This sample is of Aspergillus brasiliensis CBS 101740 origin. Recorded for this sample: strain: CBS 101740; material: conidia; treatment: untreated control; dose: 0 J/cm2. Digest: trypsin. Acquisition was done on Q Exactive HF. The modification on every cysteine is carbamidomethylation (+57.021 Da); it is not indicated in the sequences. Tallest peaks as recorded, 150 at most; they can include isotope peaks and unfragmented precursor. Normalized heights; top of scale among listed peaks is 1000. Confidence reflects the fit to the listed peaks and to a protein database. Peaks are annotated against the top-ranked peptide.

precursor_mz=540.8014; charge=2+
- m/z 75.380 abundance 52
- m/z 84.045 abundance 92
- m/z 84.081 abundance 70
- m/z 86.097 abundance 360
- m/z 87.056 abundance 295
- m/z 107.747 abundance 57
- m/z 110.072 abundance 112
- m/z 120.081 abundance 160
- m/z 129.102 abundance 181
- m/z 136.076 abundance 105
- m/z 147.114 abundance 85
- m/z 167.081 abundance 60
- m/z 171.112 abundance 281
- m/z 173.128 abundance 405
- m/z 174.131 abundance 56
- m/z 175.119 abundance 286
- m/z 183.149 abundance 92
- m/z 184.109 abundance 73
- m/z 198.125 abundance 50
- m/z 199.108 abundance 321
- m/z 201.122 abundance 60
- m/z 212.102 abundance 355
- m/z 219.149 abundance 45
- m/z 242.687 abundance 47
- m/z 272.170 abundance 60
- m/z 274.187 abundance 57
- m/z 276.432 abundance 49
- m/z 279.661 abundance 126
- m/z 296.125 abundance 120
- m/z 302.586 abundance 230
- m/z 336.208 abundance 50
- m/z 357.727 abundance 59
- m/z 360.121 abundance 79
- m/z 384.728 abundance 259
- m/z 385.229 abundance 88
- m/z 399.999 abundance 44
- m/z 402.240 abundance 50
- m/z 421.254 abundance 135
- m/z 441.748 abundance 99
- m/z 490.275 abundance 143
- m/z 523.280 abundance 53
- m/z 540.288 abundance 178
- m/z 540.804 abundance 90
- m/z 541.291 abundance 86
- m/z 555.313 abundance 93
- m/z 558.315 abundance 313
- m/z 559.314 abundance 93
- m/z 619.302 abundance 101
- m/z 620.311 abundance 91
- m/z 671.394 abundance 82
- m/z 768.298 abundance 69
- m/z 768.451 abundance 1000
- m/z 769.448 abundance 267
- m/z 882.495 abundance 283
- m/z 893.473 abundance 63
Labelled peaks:
86.097: L/I immonium
87.056: N immonium
110.072: H immonium
120.081: F immonium
171.112: a2
175.119: y1
184.109: internal PN-CO
199.108: b2
212.102: internal PN
274.187: y2
279.661: y4++
296.125: b3-NH3
336.208: y5++
384.728: y6++
385.229: y6++ iso1
421.254: y3
441.748: y7++
490.275: y8++
523.280: b5
540.804: p++
558.315: y4
559.314: y4 iso1
671.394: y5
768.451: y6
769.448: y6 iso1
882.495: y7
Rank 1: TPNPLHFVR
Probability: 99%
Modifications: none
Calculated mass: 1079.5876 Da
Precursor mass error: +0.6 ppm
Explained intensity: 67%
Bonds covered: 8 of 8
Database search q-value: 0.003
Protein match: Oxidoreductase molybdopterin-binding domain-containing protein (ASPBRDRAFT_173972, A0A1L9UNY7)
Neutral mass: 1079.588 Da
Peptide ends: one end was not made by the enzyme